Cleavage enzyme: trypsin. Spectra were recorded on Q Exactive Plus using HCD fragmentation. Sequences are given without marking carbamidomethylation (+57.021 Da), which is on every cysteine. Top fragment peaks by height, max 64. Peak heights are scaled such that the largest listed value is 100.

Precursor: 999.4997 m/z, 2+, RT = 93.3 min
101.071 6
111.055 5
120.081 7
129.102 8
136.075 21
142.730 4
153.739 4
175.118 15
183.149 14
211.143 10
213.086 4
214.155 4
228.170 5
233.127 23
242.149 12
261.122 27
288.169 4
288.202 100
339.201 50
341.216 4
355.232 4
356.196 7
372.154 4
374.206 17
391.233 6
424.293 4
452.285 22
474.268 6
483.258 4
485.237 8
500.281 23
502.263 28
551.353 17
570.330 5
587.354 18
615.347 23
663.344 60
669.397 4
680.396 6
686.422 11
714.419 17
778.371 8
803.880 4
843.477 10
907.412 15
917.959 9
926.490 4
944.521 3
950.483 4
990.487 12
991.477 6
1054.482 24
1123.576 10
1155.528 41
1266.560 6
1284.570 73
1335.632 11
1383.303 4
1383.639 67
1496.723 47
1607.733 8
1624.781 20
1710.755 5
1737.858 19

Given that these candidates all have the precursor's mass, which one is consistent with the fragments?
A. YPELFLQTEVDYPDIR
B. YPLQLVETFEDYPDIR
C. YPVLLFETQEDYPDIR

Candidate B: YPLQLVETFEDYPDIR.

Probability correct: 99%
Annotation:
- 101.07: immonium Q
- 120.08: immonium F
- 136.08: immonium Y
- 175.12: y1
- 183.15: PL-CO internal
- 211.14: PL internal
- 213.09: PD internal
- 214.16: LQ-CO internal
- 233.13: a2
- 242.15: LQ internal
- 261.12: b2
- 288.20: y2
- 339.20: PLQ internal
- 341.22: QLV internal
- 355.23: LQL internal
- 356.20: b3-H2O
- 374.21: b3
- 452.29: PLQL internal
- 474.27: a4
- 483.26: y4-NH3
- 485.24: b4-NH3
- 500.28: y4
- 502.26: b4
- 551.35: PLQLV internal
- 587.35: a5
- 615.35: b5
- 663.34: y5
- 680.40: PLQLVE internal
- 686.42: a6
- 714.42: b6
- 778.37: y6
- 907.41: y7
- 917.96: y15++
- 926.49: b8-H2O
- 990.49: prec-H2O++
- 1054.48: y8
- 1155.53: y9
- 1266.56: y10-H2O
- 1284.57: y10
- 1335.63: b11
- 1383.64: y11
- 1496.72: y12
- 1624.78: y13
- 1737.86: y14